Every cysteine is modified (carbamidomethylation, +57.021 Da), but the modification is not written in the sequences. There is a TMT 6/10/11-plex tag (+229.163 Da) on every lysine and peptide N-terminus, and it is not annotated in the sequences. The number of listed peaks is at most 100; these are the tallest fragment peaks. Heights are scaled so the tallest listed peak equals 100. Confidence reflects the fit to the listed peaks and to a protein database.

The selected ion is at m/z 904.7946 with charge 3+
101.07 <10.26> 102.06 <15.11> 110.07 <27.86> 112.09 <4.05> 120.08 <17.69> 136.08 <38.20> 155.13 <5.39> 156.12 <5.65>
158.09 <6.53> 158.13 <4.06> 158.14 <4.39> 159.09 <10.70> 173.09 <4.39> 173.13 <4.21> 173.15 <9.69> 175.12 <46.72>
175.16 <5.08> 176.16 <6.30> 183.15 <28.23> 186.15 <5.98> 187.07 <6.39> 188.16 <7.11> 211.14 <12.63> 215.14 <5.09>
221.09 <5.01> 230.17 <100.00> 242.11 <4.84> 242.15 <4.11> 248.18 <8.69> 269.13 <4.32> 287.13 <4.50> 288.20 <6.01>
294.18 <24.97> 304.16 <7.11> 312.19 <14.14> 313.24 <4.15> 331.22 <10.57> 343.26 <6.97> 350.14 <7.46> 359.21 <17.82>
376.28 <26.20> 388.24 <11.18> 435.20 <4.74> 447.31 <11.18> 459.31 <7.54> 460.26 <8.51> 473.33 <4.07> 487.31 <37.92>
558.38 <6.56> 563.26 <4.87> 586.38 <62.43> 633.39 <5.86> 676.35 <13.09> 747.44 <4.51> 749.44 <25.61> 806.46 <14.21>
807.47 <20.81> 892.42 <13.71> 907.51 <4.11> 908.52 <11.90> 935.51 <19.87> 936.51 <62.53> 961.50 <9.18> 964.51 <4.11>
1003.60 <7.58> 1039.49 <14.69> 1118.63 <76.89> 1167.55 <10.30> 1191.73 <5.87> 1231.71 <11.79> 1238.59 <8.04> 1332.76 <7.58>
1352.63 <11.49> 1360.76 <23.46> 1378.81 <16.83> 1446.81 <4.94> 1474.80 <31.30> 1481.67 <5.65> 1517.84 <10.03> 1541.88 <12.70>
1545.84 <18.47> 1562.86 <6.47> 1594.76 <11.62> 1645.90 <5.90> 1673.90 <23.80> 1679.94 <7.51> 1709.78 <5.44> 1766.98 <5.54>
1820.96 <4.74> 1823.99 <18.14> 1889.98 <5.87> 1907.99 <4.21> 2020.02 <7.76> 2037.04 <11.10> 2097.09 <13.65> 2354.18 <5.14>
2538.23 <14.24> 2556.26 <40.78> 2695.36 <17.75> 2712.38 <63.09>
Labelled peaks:
230.17 → whole tag
1118.63 → b5
2712.38 → precursor
586.38 → int KDL
175.12 → y1
1474.80 → b8
1673.90 → b10
1360.76 → b7
1545.84 → b9
359.21 → b1
120.08 → immonium F
102.06 → immonium E
1039.49 → y8
892.42 → y7
676.35 → y5
1231.71 → b6
1594.76 → y13
1352.63 → y11
2037.04 → b13
159.09 → immonium W
331.22 → a1
1167.55 → y9
101.07 → immonium Q
1517.84 → a9
460.26 → b2
1238.59 → y10
2020.02 → b13-NH3
1003.60 → b4
1332.76 → a7
304.16 → y2
158.09 → y1-NH3
1645.90 → a10
1889.98 → b12-H2O
1481.67 → y12
1709.78 → y14
2354.18 → y17
1446.81 → a8
563.26 → y4
435.20 → y3
1820.96 → b11
287.13 → y2-NH3
1907.99 → b12
112.09 → immonium R-NH3
ID: ETWKDLENAQFSEIQMER
Est. probability: 0.99
Mods: only the fixed ones; Elemental formula: C113[13C]8H188N28[15N]2O38S; Theoretical neutral mass: 2711.3631 Da; Precursor mass error: -0.4 ppm; Cleavages seen: 16 of 17; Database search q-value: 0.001; From protein: Thiol S-methyltransferase TMT1B (TMT1B, Q6UX53); Position in protein: 207-224; Neutral mass: 2711.362 Da

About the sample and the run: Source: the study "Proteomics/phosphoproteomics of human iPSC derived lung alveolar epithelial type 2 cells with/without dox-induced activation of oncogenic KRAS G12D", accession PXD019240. Sample: Homo sapiens. Conditions of this sample: strain: iPSC line with NKX2-1 GFP and SFTPC tdTomato reporters; material: iPSC-derived alveolar epithelial type 2 cells; genotype: doxycycline-inducible KRAS G12D in AAVS1; extract: whole proteome; tmt mix: doxycycline vs vehicle. Proteolysis: trypsin. The mass spectrometer was Q Exactive HF-X. Note that fragments of known charge are reported as if singly charged.